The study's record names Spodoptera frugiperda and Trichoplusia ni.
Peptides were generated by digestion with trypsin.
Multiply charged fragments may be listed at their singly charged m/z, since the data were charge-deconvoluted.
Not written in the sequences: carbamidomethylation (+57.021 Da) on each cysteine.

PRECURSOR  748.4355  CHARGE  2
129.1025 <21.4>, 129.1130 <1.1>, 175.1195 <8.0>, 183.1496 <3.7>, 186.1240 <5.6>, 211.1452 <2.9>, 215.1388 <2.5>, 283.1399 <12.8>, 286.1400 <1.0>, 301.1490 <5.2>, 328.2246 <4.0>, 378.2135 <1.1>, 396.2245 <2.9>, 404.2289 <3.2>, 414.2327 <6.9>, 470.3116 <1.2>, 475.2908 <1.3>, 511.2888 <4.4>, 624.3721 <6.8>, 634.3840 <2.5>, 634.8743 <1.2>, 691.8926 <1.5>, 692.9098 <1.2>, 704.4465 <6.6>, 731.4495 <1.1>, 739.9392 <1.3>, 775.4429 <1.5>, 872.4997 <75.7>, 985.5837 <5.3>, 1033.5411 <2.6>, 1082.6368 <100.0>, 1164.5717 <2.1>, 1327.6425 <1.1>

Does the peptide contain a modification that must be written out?
Yes, the peptide has deamidation on N2.

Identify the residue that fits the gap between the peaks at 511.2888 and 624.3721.
The spacing comes out at 113.0833. That corresponds to leucine or isoleucine (L/I), residue mass 113.0841.

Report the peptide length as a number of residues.
Peptide length = 14 residues.

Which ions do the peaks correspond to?
imm(R)	129.1130
y1	175.1195
PI-CO internal	183.1496
GK internal	186.1240
PI internal	211.1452
b3	286.1400
N(deam)GK internal	301.1490
b4-H2O	396.2245
b4	414.2327
y4	470.3116
b5	511.2888
b6	624.3721
y12++	634.3840
y13++	691.8926
y7	775.4429
y8	872.4997
y9	985.5837
y10	1082.6368

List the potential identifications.
LN(deam)GKPIPGTFPVVR
ID confidence: strong

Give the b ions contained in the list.
b3, b4, b5 and b6.